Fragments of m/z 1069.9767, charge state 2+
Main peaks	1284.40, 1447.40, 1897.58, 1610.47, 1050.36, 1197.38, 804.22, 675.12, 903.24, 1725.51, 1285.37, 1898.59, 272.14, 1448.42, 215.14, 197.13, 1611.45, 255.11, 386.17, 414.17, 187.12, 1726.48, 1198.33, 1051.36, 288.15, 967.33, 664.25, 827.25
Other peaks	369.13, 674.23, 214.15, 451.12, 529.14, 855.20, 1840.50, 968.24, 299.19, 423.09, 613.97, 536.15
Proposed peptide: KIGDDYYSFFVEC[Carbamidomethyl]ENPR (very strong)
Error: -1.2 ppm
Share of listed intensity explained: 88%
Precursor neutral mass: 2137.939 Da
Order not fixed by the main ion series: K1-I2, C13-E14, P16-R17
Peak annotations:
272.14: y2
386.17: y3
675.12: y5
804.22: y6
903.24: y7
1050.36: y8
1197.38: y9
1284.40: y10
1447.40: y11
1610.47: y12
1725.51: y13
1840.50: y14
1897.58: y15
299.19: b3
414.17: b4
529.14: b5
855.20: b7
255.11: y2-NH3
369.13: y3-NH3
674.23: b6-H2O
536.15: b9-H2O 2+
214.15: a2
664.25: a6
827.25: a7
1051.36: y8 isotope
1198.33: y9 isotope
1285.37: y10 isotope
1448.42: y11 isotope
1611.45: y12 isotope
1726.48: y13 isotope
1898.59: y15 isotope

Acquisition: Sample origin: Plasmodium berghei anka. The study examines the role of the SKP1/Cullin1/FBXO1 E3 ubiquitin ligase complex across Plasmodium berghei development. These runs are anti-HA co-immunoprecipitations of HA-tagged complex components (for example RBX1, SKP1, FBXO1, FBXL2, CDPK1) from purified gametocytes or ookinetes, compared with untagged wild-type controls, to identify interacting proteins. Experimental condition: strain: ANKA; extract: anti-HA co-immunoprecipitation. Expect fragment mass errors of up to 0.5 m/z.